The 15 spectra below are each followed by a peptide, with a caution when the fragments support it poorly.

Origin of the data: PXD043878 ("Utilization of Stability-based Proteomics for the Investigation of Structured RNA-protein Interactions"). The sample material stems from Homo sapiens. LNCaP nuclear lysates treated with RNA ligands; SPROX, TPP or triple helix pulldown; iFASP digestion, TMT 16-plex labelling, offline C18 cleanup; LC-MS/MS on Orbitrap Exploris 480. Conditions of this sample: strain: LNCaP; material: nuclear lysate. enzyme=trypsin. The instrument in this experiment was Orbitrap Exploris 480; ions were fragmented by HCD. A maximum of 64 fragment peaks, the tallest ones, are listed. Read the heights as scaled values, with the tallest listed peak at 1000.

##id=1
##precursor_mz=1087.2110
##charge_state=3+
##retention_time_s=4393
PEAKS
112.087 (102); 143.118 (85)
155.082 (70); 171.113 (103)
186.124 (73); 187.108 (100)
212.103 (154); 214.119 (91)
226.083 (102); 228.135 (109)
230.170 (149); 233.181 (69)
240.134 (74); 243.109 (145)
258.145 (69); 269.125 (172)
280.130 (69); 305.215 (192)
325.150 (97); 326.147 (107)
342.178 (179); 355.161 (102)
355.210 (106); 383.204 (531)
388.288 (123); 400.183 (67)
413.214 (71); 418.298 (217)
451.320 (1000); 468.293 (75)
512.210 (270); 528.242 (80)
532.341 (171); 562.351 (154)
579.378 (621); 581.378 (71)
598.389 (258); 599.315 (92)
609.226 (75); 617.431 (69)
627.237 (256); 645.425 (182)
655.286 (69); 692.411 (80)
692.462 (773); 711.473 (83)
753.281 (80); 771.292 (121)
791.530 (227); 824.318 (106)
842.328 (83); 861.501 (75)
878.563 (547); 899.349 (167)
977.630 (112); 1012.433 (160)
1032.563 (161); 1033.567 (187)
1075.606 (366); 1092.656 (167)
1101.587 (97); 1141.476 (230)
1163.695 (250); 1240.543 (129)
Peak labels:
m/z 212.103: int(PGG)
m/z 240.134: int(VSA-H2O)
m/z 258.145: int(VSA)
m/z 269.125: int(PGGG)
m/z 305.215: tag ion
m/z 326.147: int(PGGGG)
m/z 342.178: int(VQN)
m/z 400.183: int(NVAD)
m/z 413.214: int(AVQN)
m/z 451.320: y1
m/z 562.351: y2-NH3
m/z 579.378: y2
m/z 692.462: y3
m/z 791.530: y4
m/z 878.563: y5
m/z 977.630: y6
m/z 1092.656: y7
m/z 1163.695: y8
Putative peptide: (ac)-SEPGGGGGEDGSAGLEVSAVQNVADVSVLQK(tmtpro), probability 0.90
PTMs: acetylation on the N-terminus and a TMTpro tag on K31 | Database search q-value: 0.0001 | From protein: Cytoplasmic dynein 1 heavy chain 1 (DYNC1H1, Q14204) | Stretches of unproven order: S1-V23

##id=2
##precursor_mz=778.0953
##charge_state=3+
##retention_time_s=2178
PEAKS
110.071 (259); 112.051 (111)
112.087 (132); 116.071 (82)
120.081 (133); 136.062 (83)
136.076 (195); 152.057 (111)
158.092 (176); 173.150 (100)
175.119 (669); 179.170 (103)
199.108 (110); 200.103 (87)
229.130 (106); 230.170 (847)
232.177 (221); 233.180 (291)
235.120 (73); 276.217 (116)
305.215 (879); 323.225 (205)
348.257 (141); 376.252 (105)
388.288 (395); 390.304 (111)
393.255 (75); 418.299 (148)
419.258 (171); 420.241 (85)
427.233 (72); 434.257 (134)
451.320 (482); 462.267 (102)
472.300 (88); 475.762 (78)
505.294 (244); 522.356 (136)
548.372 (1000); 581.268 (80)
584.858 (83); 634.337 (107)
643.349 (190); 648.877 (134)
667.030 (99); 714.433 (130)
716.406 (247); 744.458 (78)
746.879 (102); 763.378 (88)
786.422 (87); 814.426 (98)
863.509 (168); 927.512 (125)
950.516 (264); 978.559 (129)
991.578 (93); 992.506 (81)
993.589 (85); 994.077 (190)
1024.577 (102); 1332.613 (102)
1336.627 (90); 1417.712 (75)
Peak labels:
m/z 305.215: tag ion
m/z 348.257: a1
m/z 376.252: b1
m/z 451.320: y1
m/z 475.762: y6²⁺
m/z 548.372: y2
m/z 863.509: y5
m/z 950.516: y6
Putative peptide: (tmtpro)-ALSGGGSVASPPPSPAM(ox)PK(tmtpro), probability 0.90
PTMs: a TMTpro tag on the N-terminus, oxidation on M17 and a TMTpro tag on K19 | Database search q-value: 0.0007 | From protein: GRB10-interacting GYF protein 1 (GIGYF1, O75420) | Stretches of unproven order: L2-P13, P15-M17

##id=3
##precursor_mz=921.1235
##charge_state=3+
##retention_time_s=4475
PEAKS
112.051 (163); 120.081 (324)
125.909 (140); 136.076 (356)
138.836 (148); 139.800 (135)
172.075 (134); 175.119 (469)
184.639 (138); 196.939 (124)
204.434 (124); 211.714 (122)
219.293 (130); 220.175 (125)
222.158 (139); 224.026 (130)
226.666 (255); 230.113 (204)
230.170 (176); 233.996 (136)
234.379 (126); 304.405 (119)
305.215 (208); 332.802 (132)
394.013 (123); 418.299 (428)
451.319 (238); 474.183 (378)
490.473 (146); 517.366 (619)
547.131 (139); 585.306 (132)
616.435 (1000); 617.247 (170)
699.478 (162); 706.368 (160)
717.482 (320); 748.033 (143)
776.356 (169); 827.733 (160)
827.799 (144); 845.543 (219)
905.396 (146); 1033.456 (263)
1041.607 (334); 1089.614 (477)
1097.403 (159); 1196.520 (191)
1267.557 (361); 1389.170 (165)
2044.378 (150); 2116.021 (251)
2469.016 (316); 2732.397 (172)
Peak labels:
m/z 136.076: Imm-Y
m/z 175.119: y1
m/z 305.215: tag ion
m/z 418.299: b1
m/z 474.183: int(TQED)
m/z 517.366: b2
m/z 616.435: b3
m/z 699.478: b4-H2O
m/z 717.482: b4
m/z 776.356: y7-CH4SO
m/z 845.543: b5
m/z 905.396: y8-CH4SO
m/z 1033.456: y9-CH4SO
m/z 1089.614: b7
m/z 1196.520: y10-CH4SO
m/z 1267.557: y11-CH4SO
Putative peptide: (tmtpro)-LVVTQEDVELAYQEAM(ox)MNMAR, probability 0.45; (tmtpro)-LVVTQEDVELAYQEAMM(ox)NMAR, probability 0.30; (tmtpro)-LVVTQEDVELAYQEAMMNM(ox)AR, probability 0.15
The doubt is over which residue is modified.
From protein: Selenide, water dikinase 1 (SEPHS1, P49903)

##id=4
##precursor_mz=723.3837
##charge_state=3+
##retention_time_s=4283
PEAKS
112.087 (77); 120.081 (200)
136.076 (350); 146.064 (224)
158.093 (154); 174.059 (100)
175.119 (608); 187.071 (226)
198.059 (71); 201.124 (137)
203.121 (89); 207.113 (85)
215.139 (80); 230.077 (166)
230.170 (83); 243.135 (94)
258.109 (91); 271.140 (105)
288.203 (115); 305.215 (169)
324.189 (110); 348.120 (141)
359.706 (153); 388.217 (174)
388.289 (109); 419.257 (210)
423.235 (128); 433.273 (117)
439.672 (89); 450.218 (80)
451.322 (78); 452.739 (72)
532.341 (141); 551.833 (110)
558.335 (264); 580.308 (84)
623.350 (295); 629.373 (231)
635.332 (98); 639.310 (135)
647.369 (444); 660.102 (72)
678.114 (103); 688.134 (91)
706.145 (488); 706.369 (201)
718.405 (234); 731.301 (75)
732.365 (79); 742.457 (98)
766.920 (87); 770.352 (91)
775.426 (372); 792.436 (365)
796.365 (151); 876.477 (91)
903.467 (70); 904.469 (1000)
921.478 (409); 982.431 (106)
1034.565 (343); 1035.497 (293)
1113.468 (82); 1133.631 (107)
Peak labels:
m/z 112.087: Imm-R-NH3
m/z 136.076: Imm-Y
m/z 158.093: y1-NH3
m/z 175.119: y1
m/z 187.071: int(DA)
m/z 215.139: int(IE-CO)
m/z 243.135: int(IE)
m/z 258.109: int(AGE)
m/z 271.140: int(GNV)
m/z 288.203: y2
m/z 305.215: tag ion
m/z 419.257: b1
m/z 532.341: b2
m/z 558.335: y5
m/z 629.373: y6
m/z 647.369: b3
m/z 718.405: b4
m/z 775.426: b5
m/z 792.436: y7
m/z 876.477: a6
m/z 903.467: y8-H2O
m/z 904.469: b6
m/z 921.478: y8
m/z 1034.565: y9
m/z 1133.631: y10
Putative peptide: (tmtpro)-NIDAGEMVIEYAGNVIR, probability 0.99
PTMs: a TMTpro tag on the N-terminus | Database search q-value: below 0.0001 | From protein: Histone-lysine N-methyltransferase 2A (KMT2A, Q03164) | Stretches of unproven order: G13-V15

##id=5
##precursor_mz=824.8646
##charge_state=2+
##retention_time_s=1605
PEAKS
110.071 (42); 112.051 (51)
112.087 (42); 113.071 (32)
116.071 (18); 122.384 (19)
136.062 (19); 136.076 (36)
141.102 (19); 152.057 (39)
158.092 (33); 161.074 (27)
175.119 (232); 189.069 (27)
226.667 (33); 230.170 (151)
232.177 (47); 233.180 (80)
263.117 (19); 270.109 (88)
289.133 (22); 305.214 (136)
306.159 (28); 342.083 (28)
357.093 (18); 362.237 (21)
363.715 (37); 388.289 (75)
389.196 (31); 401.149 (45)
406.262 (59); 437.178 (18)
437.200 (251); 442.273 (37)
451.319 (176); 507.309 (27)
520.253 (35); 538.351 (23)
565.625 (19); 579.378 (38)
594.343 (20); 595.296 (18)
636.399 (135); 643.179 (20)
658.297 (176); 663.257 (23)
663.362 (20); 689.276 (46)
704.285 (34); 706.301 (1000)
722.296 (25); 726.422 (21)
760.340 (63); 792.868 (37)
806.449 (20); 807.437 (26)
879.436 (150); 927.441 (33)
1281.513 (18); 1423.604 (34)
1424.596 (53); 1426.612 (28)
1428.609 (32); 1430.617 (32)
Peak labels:
m/z 112.087: Imm-R-NH3
m/z 158.092: y1-NH3
m/z 175.119: y1
m/z 270.109: int(DPG)
m/z 289.133: y2-NH3
m/z 305.214: tag ion
m/z 306.159: y2
m/z 401.149: int(PGDM)
m/z 406.262: b1
m/z 437.200: y3
m/z 507.309: b2
m/z 594.343: b3
m/z 663.362: b4-H2O
m/z 689.276: y6-NH3
m/z 706.301: y6
m/z 792.868: prec-CH4SO²⁺
m/z 879.436: b6-CH4SO
Putative peptide: (tmtpro)-TTSSM(ox)DPGDMMR, probability 0.99
PTMs: a TMTpro tag on the N-terminus and oxidation on M5 | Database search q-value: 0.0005 | From protein: MAP/microtubule affinity-regulating kinase 3 (MARK3, P27448) | Stretches of unproven order: S4-D6, P7-D9

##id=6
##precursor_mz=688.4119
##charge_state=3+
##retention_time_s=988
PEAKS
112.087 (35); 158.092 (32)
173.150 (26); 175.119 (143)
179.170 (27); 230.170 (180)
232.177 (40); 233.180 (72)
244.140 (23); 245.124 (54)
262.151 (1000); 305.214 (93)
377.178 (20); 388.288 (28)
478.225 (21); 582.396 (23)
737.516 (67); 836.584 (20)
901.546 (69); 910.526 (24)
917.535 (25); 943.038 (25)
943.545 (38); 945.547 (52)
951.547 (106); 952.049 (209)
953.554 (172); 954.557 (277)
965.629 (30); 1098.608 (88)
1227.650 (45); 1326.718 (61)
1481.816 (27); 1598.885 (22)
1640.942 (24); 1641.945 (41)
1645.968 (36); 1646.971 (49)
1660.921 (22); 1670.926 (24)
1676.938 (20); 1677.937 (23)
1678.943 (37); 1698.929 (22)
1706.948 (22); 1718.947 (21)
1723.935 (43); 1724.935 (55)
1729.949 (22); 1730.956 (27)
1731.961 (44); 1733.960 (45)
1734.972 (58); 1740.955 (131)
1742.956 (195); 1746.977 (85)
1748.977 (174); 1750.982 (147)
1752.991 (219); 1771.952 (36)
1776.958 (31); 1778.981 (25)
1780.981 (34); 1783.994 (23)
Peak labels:
m/z 112.087: Imm-R-NH3
m/z 158.092: y1-NH3
m/z 175.119: y1
m/z 244.140: y2-H2O
m/z 245.124: y2-NH3
m/z 262.151: y2
m/z 305.214: tag ion
m/z 377.178: y3
m/z 478.225: y4
m/z 737.516: b1
m/z 836.584: b2
m/z 901.546: b8²⁺
m/z 910.526: y5
m/z 965.629: b3
m/z 1098.608: y7
m/z 1227.650: y8
m/z 1326.718: y9
Putative peptide: (tmtpro)-K(tmtpro)VESTK(tmtpro)TDSR, probability 0.99
PTMs: a TMTpro tag on the N-terminus, a TMTpro tag on K1 and a TMTpro tag on K6 | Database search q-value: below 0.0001 | From protein: Peptidyl-prolyl cis-trans isomerase B (PPIB, P23284) | Stretches of unproven order: S4-T5

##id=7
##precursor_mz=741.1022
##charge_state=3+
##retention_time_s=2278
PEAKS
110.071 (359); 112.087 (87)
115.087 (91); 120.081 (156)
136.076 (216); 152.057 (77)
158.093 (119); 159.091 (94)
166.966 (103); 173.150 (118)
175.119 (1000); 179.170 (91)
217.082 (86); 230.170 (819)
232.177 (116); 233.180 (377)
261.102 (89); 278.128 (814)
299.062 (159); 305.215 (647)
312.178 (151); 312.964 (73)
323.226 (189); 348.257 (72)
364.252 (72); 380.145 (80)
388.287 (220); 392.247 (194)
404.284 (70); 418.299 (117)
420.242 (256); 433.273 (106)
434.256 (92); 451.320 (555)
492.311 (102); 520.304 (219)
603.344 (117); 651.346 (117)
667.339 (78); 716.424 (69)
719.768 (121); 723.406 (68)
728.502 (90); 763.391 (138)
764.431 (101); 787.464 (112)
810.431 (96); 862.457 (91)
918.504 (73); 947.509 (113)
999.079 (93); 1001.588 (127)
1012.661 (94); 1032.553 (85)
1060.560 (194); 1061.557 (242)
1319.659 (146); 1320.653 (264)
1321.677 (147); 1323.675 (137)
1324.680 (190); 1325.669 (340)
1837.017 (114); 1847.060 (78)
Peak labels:
m/z 305.215: tag ion
m/z 364.252: a1
m/z 392.247: b1
m/z 451.320: y1
m/z 492.311: a2
m/z 520.304: b2
m/z 651.346: b3
m/z 719.768: prec-CH4SO³⁺
m/z 764.431: b4
m/z 918.504: b6-CH4SO
m/z 1012.661: y3
m/z 1032.553: b7-CH4SO
m/z 1320.653: b9-H2O
Putative peptide: (tmtpro)-SQMLAM(ox)NIEK(tmtpro)K(tmtpro), probability 0.85
PTMs: a TMTpro tag on the N-terminus, oxidation on M6, a TMTpro tag on K10 and a TMTpro tag on K11 | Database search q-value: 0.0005 | From protein: Eukaryotic translation initiation factor 3 subunit E (EIF3E, P60228) | Stretches of unproven order: A5-I8, E9-K10

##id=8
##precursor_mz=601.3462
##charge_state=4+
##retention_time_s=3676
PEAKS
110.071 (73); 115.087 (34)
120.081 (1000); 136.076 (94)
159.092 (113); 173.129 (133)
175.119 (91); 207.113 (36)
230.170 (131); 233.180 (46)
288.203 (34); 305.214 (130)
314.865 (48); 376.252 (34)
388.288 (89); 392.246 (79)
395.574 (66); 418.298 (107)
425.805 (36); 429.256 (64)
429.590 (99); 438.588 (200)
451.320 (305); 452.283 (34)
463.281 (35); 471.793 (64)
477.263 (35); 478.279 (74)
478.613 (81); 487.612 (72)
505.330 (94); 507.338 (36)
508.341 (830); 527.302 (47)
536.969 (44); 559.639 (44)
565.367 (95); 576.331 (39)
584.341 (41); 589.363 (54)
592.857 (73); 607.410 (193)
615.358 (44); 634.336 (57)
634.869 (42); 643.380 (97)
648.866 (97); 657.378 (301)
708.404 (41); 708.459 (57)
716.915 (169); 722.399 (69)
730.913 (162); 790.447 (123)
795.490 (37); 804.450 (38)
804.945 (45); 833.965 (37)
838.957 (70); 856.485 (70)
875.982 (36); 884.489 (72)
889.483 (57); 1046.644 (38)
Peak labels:
m/z 120.081: Imm-F
m/z 305.214: tag ion
m/z 314.865: b5³⁺
m/z 395.574: b7³⁺
m/z 418.298: b1
m/z 438.588: b8³⁺
m/z 451.320: y1
m/z 463.281: b5-NH3²⁺
m/z 471.793: b5²⁺
m/z 487.612: b9³⁺
m/z 508.341: y2
m/z 584.341: b7-NH3²⁺
m/z 592.857: b7²⁺
m/z 607.410: y3
m/z 648.866: b8-NH3²⁺
m/z 657.378: b8²⁺
m/z 708.459: y4
m/z 722.399: b9-NH3²⁺
m/z 730.913: b9²⁺
m/z 795.490: y5
m/z 804.450: b10²⁺
m/z 804.945: b10²⁺ 13C
m/z 838.957: b11-H2O²⁺
m/z 889.483: b12-H2O²⁺
Putative peptide: (tmtpro)-IRPRDLEEFFSTVGK(tmtpro), probability 0.99
PTMs: a TMTpro tag on the N-terminus and a TMTpro tag on K15 | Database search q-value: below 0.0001 | From protein: RNA-binding protein 39 (RBM39, Q14498) | Stretches of unproven order: R2-D5, L6-E7

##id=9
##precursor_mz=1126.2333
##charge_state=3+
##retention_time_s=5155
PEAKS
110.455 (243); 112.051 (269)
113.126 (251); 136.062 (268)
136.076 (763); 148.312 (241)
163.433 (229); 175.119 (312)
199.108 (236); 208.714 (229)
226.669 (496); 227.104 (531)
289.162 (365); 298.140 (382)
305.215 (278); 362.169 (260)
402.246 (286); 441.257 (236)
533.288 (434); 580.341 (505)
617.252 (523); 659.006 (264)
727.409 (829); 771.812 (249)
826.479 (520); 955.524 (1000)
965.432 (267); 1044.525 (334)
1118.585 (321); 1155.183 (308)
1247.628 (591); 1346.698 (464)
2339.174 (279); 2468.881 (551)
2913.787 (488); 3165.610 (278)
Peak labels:
m/z 136.076: Imm-Y
m/z 175.119: y1
m/z 199.108: int(PE-CO)
m/z 227.104: int(PE)
m/z 289.162: y3
m/z 298.140: int(PEA)
m/z 305.215: tag ion
m/z 402.246: y4
m/z 533.288: y5
m/z 580.341: b3
m/z 727.409: b4
m/z 826.479: b5
m/z 955.524: b6
m/z 1044.525: y10-CH4SO
m/z 1118.585: b7
m/z 1247.628: b8
m/z 1346.698: b9
Putative peptide: (tmtpro)-GFAFVEYEVPEAAQLALEQM(ox)NSVMLGGR, probability 0.90
PTMs: a TMTpro tag on the N-terminus and oxidation on M20 | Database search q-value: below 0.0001 | From protein: Poly(U)-binding-splicing factor PUF60 (PUF60, Q9UHX1) | Stretches of unproven order: G1-A3, P10-V23

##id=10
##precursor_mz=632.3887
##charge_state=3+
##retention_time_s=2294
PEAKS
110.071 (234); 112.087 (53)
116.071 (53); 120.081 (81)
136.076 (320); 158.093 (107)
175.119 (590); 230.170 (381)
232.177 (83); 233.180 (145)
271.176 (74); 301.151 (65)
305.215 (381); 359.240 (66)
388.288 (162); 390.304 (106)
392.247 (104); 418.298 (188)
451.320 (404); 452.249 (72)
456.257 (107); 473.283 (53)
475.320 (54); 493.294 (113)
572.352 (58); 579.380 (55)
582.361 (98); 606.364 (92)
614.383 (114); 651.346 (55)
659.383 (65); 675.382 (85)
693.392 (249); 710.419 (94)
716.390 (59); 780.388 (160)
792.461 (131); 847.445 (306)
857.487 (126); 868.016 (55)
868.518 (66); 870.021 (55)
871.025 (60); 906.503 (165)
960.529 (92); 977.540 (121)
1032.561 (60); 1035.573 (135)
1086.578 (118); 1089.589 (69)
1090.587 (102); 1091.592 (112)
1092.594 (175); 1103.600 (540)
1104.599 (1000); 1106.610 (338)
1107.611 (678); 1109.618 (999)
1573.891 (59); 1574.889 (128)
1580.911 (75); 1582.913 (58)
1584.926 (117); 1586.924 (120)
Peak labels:
m/z 120.081: Imm-F
m/z 305.215: tag ion
m/z 392.247: b1
m/z 451.320: y1
m/z 493.294: b2
m/z 582.361: y2
m/z 693.392: y3-NH3
m/z 710.419: y3
m/z 857.487: y4
Putative peptide: (tmtpro)-STIK(tmtpro)FQMK(tmtpro), probability 0.90
PTMs: a TMTpro tag on the N-terminus, a TMTpro tag on K4 and a TMTpro tag on K8 | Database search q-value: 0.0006 | From protein: Large ribosomal subunit protein uL1 (RPL10A, P62906) | Stretches of unproven order: I3-K4

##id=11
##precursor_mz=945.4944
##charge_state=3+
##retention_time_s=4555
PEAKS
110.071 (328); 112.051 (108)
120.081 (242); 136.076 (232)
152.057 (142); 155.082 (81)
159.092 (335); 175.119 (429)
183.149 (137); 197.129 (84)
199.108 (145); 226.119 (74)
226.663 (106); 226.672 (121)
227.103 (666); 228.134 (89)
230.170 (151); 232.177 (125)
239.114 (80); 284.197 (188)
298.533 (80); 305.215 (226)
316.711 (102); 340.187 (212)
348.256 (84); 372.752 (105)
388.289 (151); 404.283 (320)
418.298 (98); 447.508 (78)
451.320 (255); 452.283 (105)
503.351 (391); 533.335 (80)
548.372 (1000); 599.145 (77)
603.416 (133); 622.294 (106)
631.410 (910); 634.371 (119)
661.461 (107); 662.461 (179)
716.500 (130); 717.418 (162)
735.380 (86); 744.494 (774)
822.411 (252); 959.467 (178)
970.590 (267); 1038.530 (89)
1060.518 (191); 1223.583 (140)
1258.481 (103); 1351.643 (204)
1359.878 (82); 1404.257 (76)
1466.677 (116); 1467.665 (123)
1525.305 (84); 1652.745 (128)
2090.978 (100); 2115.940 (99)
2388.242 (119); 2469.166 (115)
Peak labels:
m/z 110.071: Imm-H
m/z 120.081: Imm-F
m/z 136.076: Imm-Y
m/z 159.092: Imm-W
m/z 175.119: y1
m/z 199.108: int(PE-CO)
m/z 226.119: y3²⁺
m/z 227.103: int(PE)
m/z 228.134: int(VQ)
m/z 239.114: int(TH)
m/z 305.215: tag ion
m/z 340.187: int(LPE)
m/z 404.283: b1
m/z 503.351: b2
m/z 603.416: a3
m/z 622.294: y5
m/z 631.410: b3
m/z 716.500: a4
m/z 735.380: y6
m/z 744.494: b4
m/z 822.411: y7
m/z 959.467: y8
m/z 970.590: b6
m/z 1060.518: y9
m/z 1223.583: y10
m/z 1351.643: y11
m/z 1466.677: y12
m/z 1652.745: y13
m/z 2090.978: y17
Putative peptide: (tmtpro)-VVQLPEIVWDQYTHSLGNFER, probability 0.99
PTMs: a TMTpro tag on the N-terminus | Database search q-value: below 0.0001 | From protein: ZZ-type zinc finger-containing protein 3 (ZZZ3, Q8IYH5) | Stretches of unproven order: P5-E6, I7-V8, G17-N18, F19-E20

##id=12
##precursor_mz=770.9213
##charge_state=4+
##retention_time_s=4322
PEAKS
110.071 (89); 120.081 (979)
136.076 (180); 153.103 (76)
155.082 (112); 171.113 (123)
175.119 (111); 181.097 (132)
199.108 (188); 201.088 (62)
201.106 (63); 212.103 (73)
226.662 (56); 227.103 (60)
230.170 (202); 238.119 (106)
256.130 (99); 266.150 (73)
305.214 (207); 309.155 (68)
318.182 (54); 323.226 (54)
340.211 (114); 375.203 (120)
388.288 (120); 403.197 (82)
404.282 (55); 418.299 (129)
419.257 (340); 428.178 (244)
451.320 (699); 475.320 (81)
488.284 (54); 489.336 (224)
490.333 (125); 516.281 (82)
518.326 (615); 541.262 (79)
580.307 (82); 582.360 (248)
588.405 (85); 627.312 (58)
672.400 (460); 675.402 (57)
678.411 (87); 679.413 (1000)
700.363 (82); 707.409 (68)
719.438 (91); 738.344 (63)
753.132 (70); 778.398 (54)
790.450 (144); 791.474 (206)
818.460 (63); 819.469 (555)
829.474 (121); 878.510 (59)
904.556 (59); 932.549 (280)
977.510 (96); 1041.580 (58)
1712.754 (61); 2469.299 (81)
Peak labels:
m/z 120.081: Imm-F
m/z 155.082: int(PG)
m/z 171.113: int(PT-CO)
m/z 181.097: int(PT-H2O)
m/z 199.108: int(PT)
m/z 238.119: int(PTG-H2O)
m/z 256.130: int(PTG)
m/z 305.214: tag ion
m/z 318.182: int(GFL)
m/z 340.211: y3²⁺
m/z 403.197: int(PTGF)
m/z 419.257: b1
m/z 428.178: int(PTND)
m/z 451.320: y1
m/z 490.333: a2
m/z 516.281: int(PTGFL)
m/z 518.326: b2
m/z 541.262: int(PTNDL)
m/z 582.360: y2
m/z 672.400: b4
m/z 679.413: y3
m/z 790.450: y4-NH3
m/z 791.474: a5
m/z 819.469: b5
m/z 878.510: y5
m/z 904.556: a6
m/z 932.549: b6
Putative peptide: (tmtpro)-NVPGFLPTNDLSQPTGFLAQPMK(tmtpro), probability 0.90
PTMs: a TMTpro tag on the N-terminus and a TMTpro tag on K23 | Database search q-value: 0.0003 | From protein: CCR4-NOT transcription complex subunit 1 (CNOT1, A5YKK6) | Stretches of unproven order: P3-G4, P7-L18, A19-Q20

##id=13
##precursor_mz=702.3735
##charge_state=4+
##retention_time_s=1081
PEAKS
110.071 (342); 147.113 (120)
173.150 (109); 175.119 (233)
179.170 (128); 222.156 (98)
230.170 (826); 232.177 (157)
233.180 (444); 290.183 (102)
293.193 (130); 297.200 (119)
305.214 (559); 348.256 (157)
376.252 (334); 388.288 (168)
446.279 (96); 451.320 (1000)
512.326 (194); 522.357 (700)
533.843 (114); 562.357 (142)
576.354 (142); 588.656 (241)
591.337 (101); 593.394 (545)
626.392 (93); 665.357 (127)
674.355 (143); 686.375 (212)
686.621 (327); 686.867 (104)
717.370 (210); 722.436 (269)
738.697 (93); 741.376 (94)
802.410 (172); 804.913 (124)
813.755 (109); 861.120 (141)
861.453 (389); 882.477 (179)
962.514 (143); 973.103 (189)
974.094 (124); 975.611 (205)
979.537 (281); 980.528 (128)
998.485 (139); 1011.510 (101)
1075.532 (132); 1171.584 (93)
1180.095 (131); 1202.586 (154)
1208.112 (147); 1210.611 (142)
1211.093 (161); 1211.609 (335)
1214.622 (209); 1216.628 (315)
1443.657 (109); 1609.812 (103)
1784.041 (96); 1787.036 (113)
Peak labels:
m/z 297.200: y3²⁺
m/z 305.214: tag ion
m/z 348.256: a1
m/z 376.252: b1
m/z 451.320: y1
m/z 512.326: b4²⁺
m/z 522.357: y2
m/z 576.354: b5²⁺
m/z 591.337: b3
m/z 593.394: y3
m/z 686.375: prec-CH4SO⁴⁺
m/z 686.621: prec-CH4SO⁴⁺ 13C
m/z 686.867: prec-CH4SO⁴⁺ 13C2
m/z 722.436: y4
m/z 738.697: b13³⁺
m/z 962.514: y6-NH3
m/z 979.537: y6
Putative peptide: (tmtpro)-ATNK(tmtpro)QM(ox)REEDQEEAAK(tmtpro), probability 0.99
PTMs: a TMTpro tag on the N-terminus, a TMTpro tag on K4, oxidation on M6 and a TMTpro tag on K16 | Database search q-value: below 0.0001 | From protein: Ribosome biogenesis regulatory protein homolog (RRS1, Q15050) | Stretches of unproven order: T2-N3, M6-D10, Q11-E12

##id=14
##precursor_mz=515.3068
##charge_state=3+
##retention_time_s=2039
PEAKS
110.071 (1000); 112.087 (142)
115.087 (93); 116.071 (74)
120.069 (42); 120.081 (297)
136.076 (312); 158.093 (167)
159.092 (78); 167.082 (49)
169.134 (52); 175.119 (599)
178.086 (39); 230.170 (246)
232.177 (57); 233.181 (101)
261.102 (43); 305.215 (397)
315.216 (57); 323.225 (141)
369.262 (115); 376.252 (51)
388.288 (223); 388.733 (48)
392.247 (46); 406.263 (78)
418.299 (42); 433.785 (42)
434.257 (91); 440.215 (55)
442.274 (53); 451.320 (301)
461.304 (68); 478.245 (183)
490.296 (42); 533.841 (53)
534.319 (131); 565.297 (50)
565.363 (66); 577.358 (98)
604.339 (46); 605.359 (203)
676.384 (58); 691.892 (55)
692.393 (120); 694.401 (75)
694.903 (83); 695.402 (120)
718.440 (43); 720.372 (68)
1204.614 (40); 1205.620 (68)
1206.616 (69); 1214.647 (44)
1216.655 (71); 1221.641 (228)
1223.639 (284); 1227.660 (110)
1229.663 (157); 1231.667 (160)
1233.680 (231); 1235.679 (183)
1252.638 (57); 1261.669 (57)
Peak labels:
m/z 112.087: Imm-R-NH3
m/z 158.093: y1-NH3
m/z 175.119: y1
m/z 261.102: y2-NH3
m/z 305.215: tag ion
m/z 392.247: b1
m/z 478.245: y4
m/z 533.841: b4²⁺
m/z 577.358: b5²⁺
m/z 720.372: y6
Putative peptide: (tmtpro)-SK(tmtpro)LESLCR, probability 0.90
PTMs: a TMTpro tag on the N-terminus and a TMTpro tag on K2 | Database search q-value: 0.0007 | Stretches of unproven order: L3-E4, L6-C7

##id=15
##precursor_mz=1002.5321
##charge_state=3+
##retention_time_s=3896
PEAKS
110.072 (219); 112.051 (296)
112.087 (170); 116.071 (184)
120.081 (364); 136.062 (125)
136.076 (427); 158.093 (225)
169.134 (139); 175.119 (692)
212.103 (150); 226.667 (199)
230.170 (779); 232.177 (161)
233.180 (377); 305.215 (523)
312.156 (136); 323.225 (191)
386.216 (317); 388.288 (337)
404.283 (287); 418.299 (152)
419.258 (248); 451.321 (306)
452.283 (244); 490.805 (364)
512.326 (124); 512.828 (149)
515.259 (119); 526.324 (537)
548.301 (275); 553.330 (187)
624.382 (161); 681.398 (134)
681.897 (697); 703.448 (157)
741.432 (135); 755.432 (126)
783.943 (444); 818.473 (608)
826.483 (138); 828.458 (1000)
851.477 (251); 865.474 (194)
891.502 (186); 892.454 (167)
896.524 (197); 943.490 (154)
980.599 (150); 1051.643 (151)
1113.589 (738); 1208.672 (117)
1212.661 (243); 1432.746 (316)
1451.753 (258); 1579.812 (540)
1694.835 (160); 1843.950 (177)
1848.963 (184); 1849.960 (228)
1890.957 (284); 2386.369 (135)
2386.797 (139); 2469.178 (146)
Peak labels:
m/z 112.087: Imm-R-NH3
m/z 120.081: Imm-F
m/z 136.076: Imm-Y
m/z 158.093: y1-NH3
m/z 175.119: y1
m/z 305.215: tag ion
m/z 312.156: int(PVD)
m/z 386.216: y3-CH4SO
m/z 419.258: b1
m/z 490.805: b3²⁺
m/z 515.259: y4-CH4SO
m/z 526.324: b4²⁺
m/z 548.301: b2
m/z 624.382: b6²⁺
m/z 681.897: b7²⁺
m/z 755.432: b8²⁺
m/z 783.943: b9²⁺
m/z 828.458: y7-CH4SO
m/z 865.474: b10²⁺
m/z 892.454: y7
m/z 943.490: y8-CH4SO
m/z 980.599: b3
m/z 1051.643: b4
m/z 1113.589: y10-CH4SO
m/z 1212.661: y11-CH4SO
m/z 1432.746: y13-CH4SO
m/z 1579.812: y14-CH4SO
m/z 1694.835: y15-CH4SO
m/z 1890.957: y17-CH4SO
Putative peptide: (tmtpro)-NEK(tmtpro)APVDFGYVGIDSILEQM(ox)R, probability 0.99
PTMs: a TMTpro tag on the N-terminus, a TMTpro tag on K3 and oxidation on M20 | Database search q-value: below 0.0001 | From protein: Septin-9 (SEPTIN9, Q9UHD8) | Stretches of unproven order: P5-V6, V11-D14, S15-M20